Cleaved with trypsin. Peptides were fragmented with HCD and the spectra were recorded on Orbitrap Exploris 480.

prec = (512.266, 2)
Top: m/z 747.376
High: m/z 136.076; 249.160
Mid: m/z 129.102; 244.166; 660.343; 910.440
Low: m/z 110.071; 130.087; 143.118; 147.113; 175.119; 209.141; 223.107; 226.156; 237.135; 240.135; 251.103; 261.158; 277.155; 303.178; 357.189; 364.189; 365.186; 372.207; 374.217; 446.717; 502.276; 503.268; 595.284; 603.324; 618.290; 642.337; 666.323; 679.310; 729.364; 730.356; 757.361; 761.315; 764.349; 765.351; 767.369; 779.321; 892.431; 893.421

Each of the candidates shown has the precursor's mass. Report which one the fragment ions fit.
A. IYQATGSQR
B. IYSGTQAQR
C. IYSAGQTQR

B, which is IYSGTQAQR. Matched ions (b and y): 5 for A, 10 for B and 7 for C.

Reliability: 99%
Ion assignments:
ion	m/z
y1	175.119
y2	303.178
y3	374.217
y4	502.276
y5	603.324
y6	660.343
y7	747.376
y8	910.440
b2	277.155
b3	364.189
y3-NH3	357.189
y6-H2O	642.337
y7-H2O	729.364
y7-NH3	730.356
y7-H2O²⁺	365.186
y8-H2O	892.431
y8-NH3	893.421
y8-H2O²⁺	446.717
a2	249.160
int(YS-CO)	223.107
int(YS)	251.103
Y immonium	136.076